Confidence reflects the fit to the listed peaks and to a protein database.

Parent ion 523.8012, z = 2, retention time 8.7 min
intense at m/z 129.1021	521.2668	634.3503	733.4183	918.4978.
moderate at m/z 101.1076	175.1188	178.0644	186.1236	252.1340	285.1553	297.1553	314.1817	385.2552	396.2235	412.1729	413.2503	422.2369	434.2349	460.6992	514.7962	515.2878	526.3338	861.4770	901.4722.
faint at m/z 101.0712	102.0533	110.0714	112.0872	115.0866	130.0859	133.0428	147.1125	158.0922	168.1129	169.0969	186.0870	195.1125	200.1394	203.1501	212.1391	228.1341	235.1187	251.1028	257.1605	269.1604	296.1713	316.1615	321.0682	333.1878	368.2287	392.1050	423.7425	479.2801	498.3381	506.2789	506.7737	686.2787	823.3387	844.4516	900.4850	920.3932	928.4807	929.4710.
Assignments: 175.1188 [y1], 333.1878 [y3], 434.2349 [y4], 521.2668 [y5], 634.3503 [y6], 733.4183 [y7], 861.4770 [y8], 918.4978 [y9], 186.1236 [b2], 314.1817 [b3], 413.2503 [b4], 526.3338 [b5], 158.0922 [y1-NH3], 316.1615 [y3-NH3], 252.1340 [y5-H2O^2+], 844.4516 [y8-NH3], 422.2369 [y8-H2O^2+], 900.4850 [y9-H2O], 901.4722 [y9-NH3], 168.1129 [b2-H2O], 169.0969 [b2-NH3], 296.1713 [b3-H2O], 297.1553 [b3-NH3], 396.2235 [b4-NH3], 101.1076 [a1], 385.2552 [a4], 498.3381 [a5], 514.7962 [precursor-H2O^2+], 515.2878 [precursor-NH3^2+], 186.0870 [int GQ], 200.1394 [int QV-CO], 228.1341 [int QV], 285.1553 [int GQV], 101.0712 [Imm-Q], 112.0872 [Imm-R-NH3]
Match: KGQVLSTSAR (confidence 0.99)
Modified residues: none
Elemental formula: C43H79N15O15
Calculated monoisotopic mass: 1045.5880 Da
Intensity explained: 76%
Bonds covered: 8 of 9
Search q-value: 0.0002
Protein's organism: Homo sapiens
Residues the ladder does not order: S8-A9

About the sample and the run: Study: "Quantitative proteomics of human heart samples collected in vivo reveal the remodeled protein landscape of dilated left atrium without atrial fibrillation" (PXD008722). The material is from Homo sapiens. Sample details: material: right atrium biopsy; clinical group: mitral valve regurgitation; fraction: 9. enzyme=trypsin. Acquisition details: instrument Q Exactive, fragmentation HCD.